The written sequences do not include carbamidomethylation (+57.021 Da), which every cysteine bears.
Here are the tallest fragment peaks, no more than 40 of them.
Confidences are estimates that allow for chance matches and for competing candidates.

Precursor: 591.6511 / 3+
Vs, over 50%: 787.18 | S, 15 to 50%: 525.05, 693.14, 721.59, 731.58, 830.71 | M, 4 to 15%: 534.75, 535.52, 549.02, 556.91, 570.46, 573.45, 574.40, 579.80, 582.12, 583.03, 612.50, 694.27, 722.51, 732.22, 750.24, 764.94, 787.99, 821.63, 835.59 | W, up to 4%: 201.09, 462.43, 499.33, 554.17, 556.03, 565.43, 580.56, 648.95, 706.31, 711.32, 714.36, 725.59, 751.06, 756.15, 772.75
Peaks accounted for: 612.50 is y6, 725.59 is y7 +L, 693.14 is y14(2+), 721.59 is y15(2+) +G, 787.18 is y16(2+) +M, 830.71 is y17(2+) +S, 201.09 is b2 +LS, 525.05 is b11(2+) or y16(3+)
Putative peptide: LSMGPAFSTGVLAGLSHK
Certainty: probable, 90%
Modifications: none | Elemental formula: C79H129N21O23S | Mass error: +1.3 ppm | Cleavages seen: 6 of 17 | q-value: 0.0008 | Species: Magallana gigas

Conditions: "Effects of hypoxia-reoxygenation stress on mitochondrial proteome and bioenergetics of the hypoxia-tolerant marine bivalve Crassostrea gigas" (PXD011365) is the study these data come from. The sample material stems from Magallana gigas. Experimental condition: material: gill mitochondria; extract: phosphoprotein-enriched mitochondrial proteins. Digested with trypsin. Fragment m/z values are accurate only to about 0.5.